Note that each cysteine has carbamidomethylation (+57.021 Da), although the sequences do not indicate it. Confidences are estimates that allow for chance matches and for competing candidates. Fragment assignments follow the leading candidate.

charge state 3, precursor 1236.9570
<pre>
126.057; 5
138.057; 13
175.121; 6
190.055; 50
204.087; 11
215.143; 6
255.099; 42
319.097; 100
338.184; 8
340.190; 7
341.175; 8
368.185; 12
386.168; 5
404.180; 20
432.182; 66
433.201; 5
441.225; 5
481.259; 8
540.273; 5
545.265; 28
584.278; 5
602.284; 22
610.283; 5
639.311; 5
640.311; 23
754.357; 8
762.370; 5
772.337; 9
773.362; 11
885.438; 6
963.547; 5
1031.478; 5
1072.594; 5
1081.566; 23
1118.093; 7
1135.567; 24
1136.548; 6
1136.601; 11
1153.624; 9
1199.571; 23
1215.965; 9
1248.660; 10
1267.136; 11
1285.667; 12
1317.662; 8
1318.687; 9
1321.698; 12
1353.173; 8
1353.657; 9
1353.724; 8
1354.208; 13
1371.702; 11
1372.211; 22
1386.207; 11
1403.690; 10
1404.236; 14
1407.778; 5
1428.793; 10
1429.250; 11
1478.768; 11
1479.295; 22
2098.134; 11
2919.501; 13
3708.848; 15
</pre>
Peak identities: 175.121 -> y1+ +R, 338.184 -> y2+ +Y, 1031.478 -> y9+, 1199.571 -> y11+ +PA, 1081.566 -> y20++, 1267.136 -> y23++ +YAH, 1317.662 -> y24++ +T, 1353.173 -> y25++ +A, 1403.690 -> y26++ +T, 2919.501 -> y27+ +L, 190.055 -> b1+ +[Acetyl]-M[Oxidation], 319.097 -> b2+ +E, 432.182 -> b3+ +L, 545.265 -> b4+ +L, 602.284 -> b5+ +G, 1135.567 -> y11-CH4SO+, 1248.660 -> y12-CH4SO+, 2098.134 -> y20-CH4SO+, 1285.667 -> y24-CH4SO++, 255.099 -> b2-CH4SO+, 584.278 -> b5-H2O+, 885.438 -> b8-H2O+, 404.180 -> a3+, 3708.848 -> parent+
Best candidate: [Acetyl]-M[Oxidation]ELLGSTLTATYAHPRPTPTSLLPAISTM[Oxidation]ASSYR (0.90)
Chemical formula: C162H262N42O53S2 | Calculated monoisotopic mass: 3707.8539 Da | Mass error: -1.3 ppm | Cleavages seen: 15 of 33 | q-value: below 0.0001 | Neutral mass: 3707.849 Da

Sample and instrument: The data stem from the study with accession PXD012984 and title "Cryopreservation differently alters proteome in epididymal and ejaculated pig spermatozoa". Source organism: Sus scrofa domesticus. The study compares the proteome of fresh and frozen-thawed boar spermatozoa taken from the cauda epididymis and from the ejaculate of the same boars, which differ in how well they survive freezing. Four sperm sources (fresh and frozen-thawed, epididymal and ejaculated) were quantified by SWATH with three technical replicates each. Conditions of this sample: material: spermatozoa. Digestion was done with trypsin. Data were collected on TripleTOF 5600.